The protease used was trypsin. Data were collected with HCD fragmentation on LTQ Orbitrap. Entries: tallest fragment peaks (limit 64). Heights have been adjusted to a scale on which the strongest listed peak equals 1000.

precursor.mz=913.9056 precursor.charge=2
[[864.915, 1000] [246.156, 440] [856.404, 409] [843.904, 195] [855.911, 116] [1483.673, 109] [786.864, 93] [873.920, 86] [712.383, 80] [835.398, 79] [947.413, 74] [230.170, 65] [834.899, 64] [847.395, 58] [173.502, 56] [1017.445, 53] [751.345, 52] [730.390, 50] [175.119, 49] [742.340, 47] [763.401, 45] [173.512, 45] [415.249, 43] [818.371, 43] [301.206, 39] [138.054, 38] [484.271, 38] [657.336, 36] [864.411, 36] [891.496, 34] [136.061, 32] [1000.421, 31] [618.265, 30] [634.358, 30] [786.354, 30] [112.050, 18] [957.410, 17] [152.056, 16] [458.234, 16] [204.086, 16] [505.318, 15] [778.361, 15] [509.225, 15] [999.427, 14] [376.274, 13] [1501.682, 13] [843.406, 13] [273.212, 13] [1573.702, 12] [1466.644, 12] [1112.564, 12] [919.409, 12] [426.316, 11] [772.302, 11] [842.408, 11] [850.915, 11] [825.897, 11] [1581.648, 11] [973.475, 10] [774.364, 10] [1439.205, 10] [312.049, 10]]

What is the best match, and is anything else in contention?
(+229.16)-ANS(+79.97)LDNERC(+57.02)PDAR
Probability correct: 0.99

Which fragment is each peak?
175.119 y1, 230.170 cleaved tag, 246.156 y2, 273.212 a1, 301.206 b1, 415.249 b2, 458.234 y4, 484.271 b3-H3PO4, 509.225 y8^2, 618.265 y5, 712.383 b5-H3PO4, 742.340 b11-H3PO4^2, 774.364 y6, 864.915 prec-H3PO4^2, 1000.421 y8-NH3, 1017.445 y8, 1483.673 b11-H3PO4, 1581.648 b11

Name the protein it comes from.
Phosphofurin acidic cluster sorting protein 2 (PACS2, Q86VP3), residues 451 to 463.

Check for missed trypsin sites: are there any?
The count is 1, after R8.